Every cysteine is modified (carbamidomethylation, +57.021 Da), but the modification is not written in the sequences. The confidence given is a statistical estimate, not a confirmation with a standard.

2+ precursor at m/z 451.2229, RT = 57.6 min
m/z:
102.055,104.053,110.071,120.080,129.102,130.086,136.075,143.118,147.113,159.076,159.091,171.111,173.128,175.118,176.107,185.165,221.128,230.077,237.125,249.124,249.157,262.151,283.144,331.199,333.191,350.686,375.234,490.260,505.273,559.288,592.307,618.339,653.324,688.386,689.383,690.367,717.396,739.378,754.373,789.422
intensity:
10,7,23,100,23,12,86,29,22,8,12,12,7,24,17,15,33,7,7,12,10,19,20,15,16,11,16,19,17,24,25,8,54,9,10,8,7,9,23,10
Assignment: FTYDLSR
Conf.: 99%
Mods: none | Formula: C41H60N10O13 | Monoisotopic mass: 900.4341 Da | Precursor mass error: -3.2 ppm | Bonds covered: 6 of 6 | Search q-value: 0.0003 | Neutral mass: 900.431 Da | Stretches of unproven order: none
Fragment matches:
120.080 imm. F
136.075 imm. Y
653.324 y5
221.128 a2
175.118 y1
754.373 y6
262.151 y2
490.260 y4
375.234 y3
249.124 b2

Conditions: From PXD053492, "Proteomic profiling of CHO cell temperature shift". Sample species: Cricetulus griseus. The sample: strain: CHO-K1 (monoclonal antibody producing); material: cells; medium: SFM-II; treatment: temperature shift to 31 °C. The protein sample was treated with trypsin for digestion. Fragmentation by HCD; spectra measured on Orbitrap Eclipse.